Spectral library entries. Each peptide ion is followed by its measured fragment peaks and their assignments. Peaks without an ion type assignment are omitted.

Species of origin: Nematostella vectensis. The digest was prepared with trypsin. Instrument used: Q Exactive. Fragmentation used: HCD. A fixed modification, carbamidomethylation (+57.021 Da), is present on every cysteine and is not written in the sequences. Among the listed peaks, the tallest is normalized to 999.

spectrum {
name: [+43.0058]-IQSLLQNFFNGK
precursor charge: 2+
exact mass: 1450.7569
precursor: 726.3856
101.071:371 immonium Q
120.081:104 immonium F
129.102:527 a1+
130.086:42 y1-NH3+
147.113:64 y1+
157.097:254 b1+
186.124:35 y2-H2O+
198.087:229 int. QS-H2O
201.124:48 int. SL
204.134:266 y2+
216.098:99 int. QS
242.150:282 int. LQ
243.108:39 int. QN
257.161:57 a2+
262.118:47 int. NF
268.128:56 b2-NH3+
285.155:371 b2+
301.151:91 y3-NH3+
311.171:250 int. QSL-H2O
318.177:344 y3+
329.182:114 int. QSL
354.177:999 b3-H2O+
356.192:35 int. LQN
372.188:313 b3+
390.176:44 int. QNF
409.186:57 int. NFF
442.265:43 int. QSLL
448.221:60 y4-NH3+
465.246:274 y4+
467.261:505 b4-H2O+
485.273:136 b4+
598.354:56 b5+
612.314:180 y5+
639.333:155 y11-H2O++
709.328:46 y6-NH3+
837.389:211 y7-NH3+
854.414:303 y7+
950.464:96 y8-NH3+
967.498:601 y8+
987.518:42 b8+
1080.582:135 y9+
1150.590:66 y10-NH3+
1167.615:293 y10+
}
Chance of being right: 90%

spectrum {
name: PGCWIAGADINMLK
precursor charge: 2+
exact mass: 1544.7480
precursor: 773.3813
127.087:33 a2+
129.102:216 y1-H2O+
130.086:92 y1-NH3+
133.043:233 immonium C(cam)
147.113:200 y1+
155.081:112 b2+
159.092:105 immonium W
218.059:28 int. GC
228.134:72 int. IN
260.197:150 y2+
287.116:228 a3+
315.111:999 b3+
319.122:151 int. CW-CO
347.117:123 int. CW
359.175:39 int. INM
391.238:99 y3+
404.137:37 int. GCW
473.196:273 a4+
501.192:395 b4+
505.281:153 y4+
586.281:136 a5+
614.276:185 b5+
618.365:185 y5+
657.318:84 a6+
685.308:144 b6+
733.389:86 y6+
804.430:45 y7+
861.452:441 y8+
915.466:27 y9-NH3+
928.395:85 b9+
932.485:700 y9+
1045.573:301 y10+
1231.655:177 y11+
1448.703:37 y13+
}
Chance of being right: 99%